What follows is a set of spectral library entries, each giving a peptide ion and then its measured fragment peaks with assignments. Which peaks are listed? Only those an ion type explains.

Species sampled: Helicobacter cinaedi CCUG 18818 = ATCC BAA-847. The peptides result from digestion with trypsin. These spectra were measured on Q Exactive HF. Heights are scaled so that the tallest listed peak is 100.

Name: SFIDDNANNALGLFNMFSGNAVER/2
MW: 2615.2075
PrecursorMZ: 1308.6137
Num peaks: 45
120.081 4 imm(F)
175.119 27 y1
207.113 20 a2
229.118 3 ID internal
235.108 23 b2
300.129 6 NAN internal
304.161 19 y2
344.146 5 IDD internal
345.104 5 DDN internal
348.193 5 b3
376.187 4 FID internal
403.230 12 y3
416.141 9 DDNA internal
458.187 4 IDDN internal
474.268 14 y4
560.235 4 b5-H2O
578.247 5 b5
588.314 6 y5
645.332 27 y6
674.277 5 b6-H2O
675.263 8 b6-NH3
732.364 52 y7
745.314 8 b7-H2O
746.303 7 b7-NH3
763.328 13 b7
860.341 4 b8-NH3
879.430 40 y8
974.382 7 b9-NH3
991.407 4 b9
1010.473 26 y9
1044.436 4 b10-H2O
1045.425 12 b10-NH3
1062.446 12 b10
1107.482 6 y10-NH3
1124.514 50 y10
1254.550 4 y11-NH3
1271.582 63 y11
1384.668 22 y12
1424.672 10 y13-NH3
1441.690 100 y13
1537.735 4 y14-NH3
1554.777 43 y14
1625.813 19 y15
1739.854 12 y16
1924.925 4 y18
Posterior probability: 99%

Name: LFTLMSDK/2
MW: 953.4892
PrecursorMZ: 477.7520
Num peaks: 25
104.053 5 imm(M)
120.081 100 imm(F)
129.102 43 y1-H2O
130.086 17 y1-NH3
147.113 36 y1
187.144 17 TL-CO internal
197.129 4 TL-H2O internal
215.139 19 TL internal
217.137 3 LM-CO internal
233.165 59 a2
245.133 4 LM internal
261.158 17 b2
262.139 17 y2
331.164 5 y3-H2O
334.108 5 MSD internal
344.198 13 b3-H2O
346.180 4 TLM internal
349.172 38 y3
462.196 4 y4-H2O
480.212 37 y4
593.295 19 y5
676.336 6 y6-H2O
694.343 48 y6
823.396 10 y7-H2O
841.410 14 y7
Posterior probability: 99%

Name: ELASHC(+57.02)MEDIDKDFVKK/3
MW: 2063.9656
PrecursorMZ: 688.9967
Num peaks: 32
102.055 8 a1
110.072 24 imm(H)
120.081 20 imm(F)
129.102 100 y1-H2O
130.087 35 y1-NH3
147.113 45 y1
215.139 61 a2
225.099 10 SH internal
225.124 8 b2-H2O
228.172 8 VK internal
243.134 17 b2
244.130 12 DK internal
275.208 26 y2
359.158 8 DKD internal
362.169 13 DFV internal
488.284 14 y8-NH3^2+
490.269 8 KDFV internal
520.252 9 b5-H2O
521.343 12 y4
636.374 16 y5
680.288 9 b6-H2O
682.992 14 prec-H2O^3+
763.815 12 b13-H2O^2+
811.318 10 b7-H2O
832.889 9 y13^2+
876.409 10 y14^2+
879.497 20 y7
911.928 11 y15^2+
912.424 19 y15^2+ iso1
1055.385 25 b9-H2O
1073.392 13 b9
1283.522 9 b11-H2O
Posterior probability: 99%

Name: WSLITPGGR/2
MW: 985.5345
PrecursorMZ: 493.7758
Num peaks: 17
159.092 100 imm(W)
173.129 7 SL-CO internal
175.122 24 y1
199.181 41 LI-CO internal
201.124 15 SL internal
215.139 9 IT internal
227.175 10 LI internal
246.122 10 a2
256.108 32 b2-H2O
274.119 17 b2
369.190 57 b3-H2O
386.214 80 y4
487.263 89 y5
600.349 79 y6
601.344 13 b5
713.430 72 y7
800.463 92 y8
Posterior probability: 99%

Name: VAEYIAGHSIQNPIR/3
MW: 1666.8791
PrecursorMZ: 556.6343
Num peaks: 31
102.055 22 imm(E)
110.072 38 imm(H)
136.076 78 imm(Y)
143.118 68 a2
171.113 61 b2
173.092 63 AE-CO internal
175.119 27 y1
201.087 78 AE internal
201.121 18 SI internal
225.098 11 HS internal
265.119 26 EY-CO internal
293.112 28 EY internal
300.155 21 b3
364.150 23 AEY internal
385.256 22 y3
473.766 12 y8-H2O^2+
482.769 30 y8^2+
499.299 20 y4
511.283 16 y9^2+
537.795 12 y10-H2O^2+
546.799 36 y10^2+
603.343 20 y11^2+
627.359 29 y5
684.876 23 y12^2+
740.448 32 y6
749.389 15 y13^2+
784.910 12 y14^2+
827.474 100 y7
964.533 26 y8
1021.556 59 y9
1092.590 70 y10
Posterior probability: 99%

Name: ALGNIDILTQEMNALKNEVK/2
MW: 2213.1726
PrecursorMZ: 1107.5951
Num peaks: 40
129.102 23 y1-H2O
147.113 18 y1
157.134 36 a2
172.071 20 GN internal
185.129 42 b2
200.140 12 NI-CO internal
228.134 14 NI internal
229.119 15 ID internal
242.150 15 b3
246.181 22 y2
285.155 34 LGN internal
328.197 11 a4
339.166 14 b4-NH3
343.161 20 NID internal
356.193 68 b4
400.183 41 GNID internal
441.283 31 a5
452.250 29 b5-NH3
469.278 45 b5
489.267 40 y4
556.311 12 a6
566.292 11 b6-H2O
567.278 44 b6-NH3
584.303 57 b6
617.361 57 y5
680.362 41 b7-NH3
697.390 36 b7
730.446 30 y6
810.465 12 b8
915.522 26 y8
1046.561 33 y9
1158.576 13 y10-NH3
1175.609 40 y10
1286.645 21 y11-NH3
1303.664 30 y11
1404.714 100 y12
1500.759 23 y13-NH3
1517.798 79 y13
1630.886 24 y14
1745.917 43 y15
Posterior probability: 99%